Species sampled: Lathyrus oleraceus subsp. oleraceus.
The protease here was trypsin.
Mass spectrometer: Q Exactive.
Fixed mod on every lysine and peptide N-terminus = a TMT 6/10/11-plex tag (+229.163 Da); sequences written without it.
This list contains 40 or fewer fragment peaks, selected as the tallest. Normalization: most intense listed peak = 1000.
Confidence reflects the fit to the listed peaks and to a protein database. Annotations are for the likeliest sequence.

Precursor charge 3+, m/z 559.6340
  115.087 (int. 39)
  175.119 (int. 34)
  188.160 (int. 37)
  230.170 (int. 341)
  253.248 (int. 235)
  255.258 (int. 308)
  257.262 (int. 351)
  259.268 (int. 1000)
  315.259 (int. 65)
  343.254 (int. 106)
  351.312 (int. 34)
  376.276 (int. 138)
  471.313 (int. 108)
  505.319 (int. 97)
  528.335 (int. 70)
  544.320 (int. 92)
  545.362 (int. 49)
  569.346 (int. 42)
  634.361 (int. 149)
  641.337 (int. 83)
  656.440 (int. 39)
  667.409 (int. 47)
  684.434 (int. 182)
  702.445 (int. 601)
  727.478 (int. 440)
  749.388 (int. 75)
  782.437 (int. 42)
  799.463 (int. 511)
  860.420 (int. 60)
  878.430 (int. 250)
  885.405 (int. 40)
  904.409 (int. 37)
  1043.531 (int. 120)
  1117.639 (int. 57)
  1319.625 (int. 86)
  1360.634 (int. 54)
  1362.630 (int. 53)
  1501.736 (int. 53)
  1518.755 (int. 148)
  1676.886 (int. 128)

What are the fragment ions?
y1 +K at 376.276, y2 +E at 505.319, y3 +E at 634.361, y4 +D at 749.388, y5 +E at 878.430, b1 +L at 343.254, b2 +Q at 471.313, b3 +G at 528.335, b4 +R at 684.434, b5 +N[Deamidated] at 799.463, b7 +ED at 1043.531, y5-H2O at 860.420, b4-NH3 at 667.409, b5-NH3 at 782.437, a1 at 315.259, a4 at 656.440, p at 1676.886, cleaved tag at 230.170

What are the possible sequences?
LQGRN[Deamidated]EDEEK
Assignment confidence: high

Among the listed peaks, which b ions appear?
b1, b2, b3, b4, b5 and b7.